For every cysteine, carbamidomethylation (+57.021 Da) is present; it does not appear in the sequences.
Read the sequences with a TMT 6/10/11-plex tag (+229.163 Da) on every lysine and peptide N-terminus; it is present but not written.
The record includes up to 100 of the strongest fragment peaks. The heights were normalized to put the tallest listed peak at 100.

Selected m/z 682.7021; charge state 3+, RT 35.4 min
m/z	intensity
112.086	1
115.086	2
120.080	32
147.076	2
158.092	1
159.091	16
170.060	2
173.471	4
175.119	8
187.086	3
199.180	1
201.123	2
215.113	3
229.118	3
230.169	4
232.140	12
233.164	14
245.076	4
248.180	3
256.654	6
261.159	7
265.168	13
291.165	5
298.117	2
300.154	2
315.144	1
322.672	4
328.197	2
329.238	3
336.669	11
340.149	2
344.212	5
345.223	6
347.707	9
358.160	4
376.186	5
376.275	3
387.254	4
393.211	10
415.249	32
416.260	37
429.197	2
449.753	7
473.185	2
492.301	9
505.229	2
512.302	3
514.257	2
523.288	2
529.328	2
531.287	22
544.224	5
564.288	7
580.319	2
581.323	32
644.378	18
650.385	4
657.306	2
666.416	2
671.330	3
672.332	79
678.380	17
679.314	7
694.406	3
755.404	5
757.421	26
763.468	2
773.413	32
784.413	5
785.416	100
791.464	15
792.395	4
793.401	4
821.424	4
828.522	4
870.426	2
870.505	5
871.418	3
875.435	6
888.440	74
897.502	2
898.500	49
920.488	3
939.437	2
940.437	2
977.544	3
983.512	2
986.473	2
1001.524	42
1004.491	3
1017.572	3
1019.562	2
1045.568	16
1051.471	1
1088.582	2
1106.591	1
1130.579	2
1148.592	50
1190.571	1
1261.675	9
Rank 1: NAPCIIFIDEIDAIGR (prob. 99%)
Mods: only the fixed ones; Chemical formula: C88[13C]4H149N22[15N]O27S; Precursor mass error: +1.3 ppm; Matched intensity: 71%; Bonds covered: 14 of 15; Protein: Mitochondrial respiratory chain complexes assembly protein rca1-like protein (CTHT_0029080, G0S820); Organism: Chaetomium thermophilum; Measured neutral mass: 2045.084 Da; Stretches of unproven order: E10-I11
What each peak is: 785.416 b5, 672.332 b4, 888.440 y8, 1148.592 y10, 898.500 b6, 1001.524 y9, 416.260 y4, 773.413 y7, 120.080 imm F, 415.249 b2, 757.421 a5, 531.287 y5, 1045.568 b7, 233.164 IF-CO internal, 232.140 y2, 1261.675 y11, 175.119 y1, 261.159 IF internal, 345.223 y3, 344.212 b1, 755.404 y7-H2O, 870.505 a6, 376.186 FID internal, 245.076 DE internal, 230.169 whole tag, 358.160 IDE internal, 387.254 a2, 229.118 ID internal, 215.113 y2-NH3, 871.418 y8-NH3, 512.302 b3, 1017.572 a7, 505.229 FIDE internal, 300.154 IDA internal, 473.185 DEID internal, 870.426 y8-H2O, 328.197 y3-NH3, 340.149 IDE-H2O internal, 1130.579 y10-H2O, 983.512 y9-H2O, 514.257 y5-NH3, 429.197 EIDA internal, 201.123 ID-CO internal, 158.092 y1-NH3, 112.086 imm R-NH3
Likely also present: VYWIWQM[Oxidation]LDFQNR, charge 3, m/z 682.01; its peaks: 492.301 b2, 564.288 y4, 678.380 b3, 679.314 y5, 791.464 b4, 792.395 y6, 939.437 y7, 977.544 b5

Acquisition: Organism: Thermochaetoides thermophila. Experimental condition: strain: CGMCC 3.17990; material: mycelium; medium: CCM medium; time: 3 days growth; temperature: 30, 50 and 55 °C mixed in one TMT set; fraction: 18. Digestion: trypsin. MS/MS on Q Exactive Plus, fragmentation by HCD.